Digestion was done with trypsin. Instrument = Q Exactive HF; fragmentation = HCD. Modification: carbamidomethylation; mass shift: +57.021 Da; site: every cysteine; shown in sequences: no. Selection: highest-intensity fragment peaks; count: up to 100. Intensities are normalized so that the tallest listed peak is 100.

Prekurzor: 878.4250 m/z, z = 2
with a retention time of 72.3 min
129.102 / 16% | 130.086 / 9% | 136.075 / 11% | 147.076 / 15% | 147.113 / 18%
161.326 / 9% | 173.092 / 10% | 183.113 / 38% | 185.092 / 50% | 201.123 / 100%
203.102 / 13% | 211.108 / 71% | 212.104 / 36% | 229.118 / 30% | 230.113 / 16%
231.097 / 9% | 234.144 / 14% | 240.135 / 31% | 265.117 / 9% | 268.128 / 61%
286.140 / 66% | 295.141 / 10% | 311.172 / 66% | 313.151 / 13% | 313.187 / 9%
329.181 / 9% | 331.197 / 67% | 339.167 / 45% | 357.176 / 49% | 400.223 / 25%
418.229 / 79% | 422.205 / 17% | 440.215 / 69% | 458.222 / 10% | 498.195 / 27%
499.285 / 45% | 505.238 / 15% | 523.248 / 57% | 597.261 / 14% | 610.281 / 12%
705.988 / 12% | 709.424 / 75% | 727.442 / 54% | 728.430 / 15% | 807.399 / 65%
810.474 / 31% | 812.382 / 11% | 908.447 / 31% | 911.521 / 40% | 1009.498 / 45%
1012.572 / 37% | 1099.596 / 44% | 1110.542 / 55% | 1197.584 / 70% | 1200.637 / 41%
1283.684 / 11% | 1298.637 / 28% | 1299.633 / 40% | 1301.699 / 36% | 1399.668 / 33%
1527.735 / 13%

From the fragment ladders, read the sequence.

Since the precursor at m/z 878.4250 has charge 2+, its neutral mass is 1754.835 Da.

y ions in order from the C-terminus, measured from water plus a proton (19.018):
y1 147.113: +128.095 = K
y2 234.144: +87.031 = S
y3 331.197: +97.053 = P
y4 498.195: +166.998 = S(+79.97)
y5 597.261: +99.066 = V
y7 807.399: +210.138 = maybe L/I + P; order not shown
y8 908.447: +101.048 = T
y9 1009.498: +101.051 = T
y10 1110.542: +101.044 = T
y11 1197.584: +87.042 = S
y13 1399.668: +202.084 = maybe A + M, or T + T; order not shown
y ion 1527.735: +128.067 = maybe Q, or A + G; order not shown
Delta (MH+ - last y): 228.11 = maybe D + L/I, or E + V, or M + P; order not shown

b series, read from the N-terminus, beginning at a proton (1.007):
b2 229.118: +228.111 = maybe D + L/I, or E + V, or M + P; order not shown
b3 286.140: +57.022 = G
b4 357.176: +71.036 = A
b5 458.222: +101.046 = T

Given the precursor mass, the b ion at 458.222 and the y ion at 1197.584 break bonds that are 101.04 apart: T

What the steps support is <gap 228.111>GATTSTTT<gap 210.138>VS(+79.97)PSK; they leave the rest open.

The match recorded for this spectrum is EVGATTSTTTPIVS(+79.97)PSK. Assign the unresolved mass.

EV weighs 228.111, for the gap of 228.111.
PI weighs 210.137, for the gap of 210.138.
Its calculated mass is 1754.834 Da, and the precursor gives 1754.835.

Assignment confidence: 0.99
Fragment ions: 201.123 a2+; 709.424 y7-H3PO4+; 211.108 b2-H2O+; 1197.584 y11+; 440.215 b5-H2O+; 331.197 y3+; 286.140 b3+; 807.399 y7+; 268.128 b3-H2O+; 1110.542 y10+; 185.092 int(PS); 357.176 b4+; 499.285 y5-H3PO4+; 1009.498 y9+; 339.167 b4-H2O+; 1099.596 y11-H3PO4+; 1200.637 y12-H3PO4+; 911.521 y9-H3PO4+; 1012.572 y10-H3PO4+; 212.104 int(GAT-H2O); 1301.699 y13-H3PO4+; 1399.668 y13+; 810.474 y8-H3PO4+; 908.447 y8+; 229.118 b2+; 498.195 y4+; 400.223 y4-H3PO4+; 147.113 y1+; 230.113 int(GAT); 129.102 y1-H2O+; 234.144 y2+; 597.261 y5+; 203.102 int(TT); 1527.735 y15+; 173.092 int(AT); 458.222 b5+; 329.181 a4+; 313.187 y3-H2O+; 130.086 y1-NH3+